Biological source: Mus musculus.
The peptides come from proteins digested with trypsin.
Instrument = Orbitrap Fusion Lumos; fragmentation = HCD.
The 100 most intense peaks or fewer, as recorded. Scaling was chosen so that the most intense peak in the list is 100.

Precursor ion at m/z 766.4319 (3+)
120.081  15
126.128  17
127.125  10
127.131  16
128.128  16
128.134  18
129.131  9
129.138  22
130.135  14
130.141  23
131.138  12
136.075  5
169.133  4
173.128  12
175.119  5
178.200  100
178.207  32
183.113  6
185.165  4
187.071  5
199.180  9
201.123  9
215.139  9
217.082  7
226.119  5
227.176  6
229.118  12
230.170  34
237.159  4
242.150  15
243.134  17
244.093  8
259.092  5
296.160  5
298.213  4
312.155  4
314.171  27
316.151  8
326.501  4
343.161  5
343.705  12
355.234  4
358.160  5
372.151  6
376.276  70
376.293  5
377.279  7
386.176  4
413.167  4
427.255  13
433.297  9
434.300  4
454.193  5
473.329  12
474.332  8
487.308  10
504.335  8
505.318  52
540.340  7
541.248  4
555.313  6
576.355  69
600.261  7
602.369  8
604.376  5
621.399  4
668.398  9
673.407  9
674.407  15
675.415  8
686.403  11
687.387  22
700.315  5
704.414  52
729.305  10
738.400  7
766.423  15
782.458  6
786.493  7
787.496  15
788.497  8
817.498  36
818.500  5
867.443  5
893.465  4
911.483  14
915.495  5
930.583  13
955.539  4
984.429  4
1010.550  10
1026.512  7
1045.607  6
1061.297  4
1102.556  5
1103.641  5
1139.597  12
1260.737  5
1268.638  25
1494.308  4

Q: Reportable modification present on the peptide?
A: Yes, report a TMT 6/10/11-plex tag on K19.

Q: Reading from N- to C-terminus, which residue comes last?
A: Lysine, symbol K.

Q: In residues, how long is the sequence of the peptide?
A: Number of residues: 19.

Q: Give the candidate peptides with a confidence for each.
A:
1) LEALLQGGEVEEVILQAEK[TMT6plex] | near certain, 99%

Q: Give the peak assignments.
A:
| m/z | ion |
|---|---|
| 126.128 | reporter |
| 127.125 | reporter |
| 127.131 | reporter |
| 128.128 | reporter |
| 128.134 | reporter |
| 129.131 | reporter |
| 129.138 | reporter |
| 130.135 | reporter |
| 130.141 | reporter |
| 131.138 | reporter |
| 187.071 | int(GE) |
| 199.180 | int(LL-28) |
| 201.123 | int(EV-28) |
| 215.139 | a2 |
| 227.176 | int(LL) |
| 229.118 | int(EV) |
| 230.170 | cleaved tag |
| 242.150 | int(LQ) |
| 243.134 | b2 |
| 244.093 | int(GGE) |
| 259.092 | int(EE) |
| 296.160 | b3-18 |
| 298.213 | int(ALL) |
| 314.171 | b3 |
| 343.161 | int(GGEV) |
| 343.705 | y4-18^2+ |
| 355.234 | int(LLQ) |
| 358.160 | int(EVE) |
| 372.151 | int(QGGE) |
| 376.276 | y1 |
| 377.279 | y1 iso1 |
| 427.255 | b4 |
| 487.308 | y2-18 |
| 505.318 | y2 |
| 540.340 | b5 |
| 576.355 | y3 |
| 668.398 | b6 |
| 686.403 | y4-18 |
| 687.387 | y4-17 |
| 704.414 | y4 |
| 817.498 | y5 |
| 818.500 | y5 iso1 |
| 893.465 | b9-18 |
| 911.483 | b9 |
| 930.583 | y6 |
| 1010.550 | b10 |
| 1139.597 | b11 |
| 1268.638 | b12 |

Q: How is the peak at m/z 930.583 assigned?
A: The identity of the m/z 930.583 peak is y6: the last 6 residues (ILQAEK), charge 1+.

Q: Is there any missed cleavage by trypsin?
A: None were missed.

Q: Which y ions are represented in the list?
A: y1, y2, y3, y4, y5 and y6.